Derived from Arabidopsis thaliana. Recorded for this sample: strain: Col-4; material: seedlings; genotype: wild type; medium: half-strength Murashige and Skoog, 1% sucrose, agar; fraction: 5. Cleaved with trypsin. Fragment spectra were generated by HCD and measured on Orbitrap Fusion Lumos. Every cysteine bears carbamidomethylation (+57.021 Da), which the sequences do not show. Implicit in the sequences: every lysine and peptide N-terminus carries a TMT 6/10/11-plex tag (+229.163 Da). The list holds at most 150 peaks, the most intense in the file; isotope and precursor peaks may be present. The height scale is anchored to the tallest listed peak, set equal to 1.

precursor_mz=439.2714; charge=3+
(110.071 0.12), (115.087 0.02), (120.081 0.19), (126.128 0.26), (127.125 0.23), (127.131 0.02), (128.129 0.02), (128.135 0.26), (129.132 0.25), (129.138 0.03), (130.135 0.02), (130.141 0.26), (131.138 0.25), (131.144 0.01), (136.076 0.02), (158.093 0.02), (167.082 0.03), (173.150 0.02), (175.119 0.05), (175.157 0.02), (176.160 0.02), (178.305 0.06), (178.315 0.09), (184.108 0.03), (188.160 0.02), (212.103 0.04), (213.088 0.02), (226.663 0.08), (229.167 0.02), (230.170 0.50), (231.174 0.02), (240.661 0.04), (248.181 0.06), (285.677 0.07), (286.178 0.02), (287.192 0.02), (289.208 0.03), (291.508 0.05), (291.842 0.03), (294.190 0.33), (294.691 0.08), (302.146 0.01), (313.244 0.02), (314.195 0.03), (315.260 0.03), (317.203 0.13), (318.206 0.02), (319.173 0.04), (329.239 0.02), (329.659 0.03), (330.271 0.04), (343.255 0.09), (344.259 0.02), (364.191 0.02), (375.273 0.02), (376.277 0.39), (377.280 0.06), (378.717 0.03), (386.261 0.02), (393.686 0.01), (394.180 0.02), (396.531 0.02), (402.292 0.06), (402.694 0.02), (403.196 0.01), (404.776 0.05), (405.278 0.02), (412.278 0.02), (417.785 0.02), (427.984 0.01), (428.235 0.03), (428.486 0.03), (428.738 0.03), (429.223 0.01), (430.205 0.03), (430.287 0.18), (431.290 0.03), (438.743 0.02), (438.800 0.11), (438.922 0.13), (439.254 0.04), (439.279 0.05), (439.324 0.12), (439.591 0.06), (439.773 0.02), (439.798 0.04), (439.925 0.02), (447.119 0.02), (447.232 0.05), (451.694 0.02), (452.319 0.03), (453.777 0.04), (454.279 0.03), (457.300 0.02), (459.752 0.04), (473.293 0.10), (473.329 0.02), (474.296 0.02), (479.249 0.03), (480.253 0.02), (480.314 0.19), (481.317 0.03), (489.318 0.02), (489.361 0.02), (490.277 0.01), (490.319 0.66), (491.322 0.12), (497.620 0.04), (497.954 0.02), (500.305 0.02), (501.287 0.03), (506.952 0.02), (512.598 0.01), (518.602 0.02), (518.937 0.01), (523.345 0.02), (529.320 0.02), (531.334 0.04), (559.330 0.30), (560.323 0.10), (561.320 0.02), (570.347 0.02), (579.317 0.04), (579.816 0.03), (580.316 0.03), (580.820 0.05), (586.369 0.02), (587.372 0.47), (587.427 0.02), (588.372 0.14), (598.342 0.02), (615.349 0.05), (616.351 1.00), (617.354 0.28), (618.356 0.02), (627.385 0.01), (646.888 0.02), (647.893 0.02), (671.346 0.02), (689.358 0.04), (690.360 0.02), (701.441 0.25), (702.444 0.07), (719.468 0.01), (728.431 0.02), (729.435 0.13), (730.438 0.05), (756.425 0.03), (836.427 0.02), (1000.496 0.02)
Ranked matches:
1. SLEGLPNK	0.99
Mods: only the fixed ones
Formula: C53[13C]8H104N12[15N]2O17
Calculated mass: 1314.7913 Da
Mass error: +0.8 ppm
Share of listed intensity explained: 67%
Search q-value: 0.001
Marked peaks: 126.128 reporter ion; 127.125 reporter ion; 127.131 reporter ion; 128.129 reporter ion; 128.135 reporter ion; 129.132 reporter ion; 129.138 reporter ion; 130.135 reporter ion; 130.141 reporter ion; 131.138 reporter ion; 131.144 reporter ion; 184.108 int(PN-CO); 212.103 int(PN); 230.170 cleaved tag; 231.174 cleaved tag iso1; 285.677 y3-NH3++; 286.178 y3-NH3++ iso1; 289.208 a1+; 294.190 y3++; 294.691 y3++ iso1; 317.203 b1+; 318.206 b1+ iso1; 376.277 y1+; 377.280 y1+ iso1; 402.292 a2+; 412.278 b2-H2O+; 430.287 b2+; 431.290 b2+ iso1; 473.293 y2-NH3+; 474.296 y2-NH3+ iso1; 490.319 y2+; 491.322 y2+ iso1; 500.305 y7++; 531.334 a3+; 559.330 b3+; 570.347 y3-NH3+; 587.372 y3+; 588.372 y3+ iso1; 598.342 b4-H2O+; 616.351 b4+; 617.354 b4+ iso1; 618.356 b4+ iso2; 701.441 a5+; 702.444 a5+ iso1; 729.435 b5+; 730.438 b5+ iso1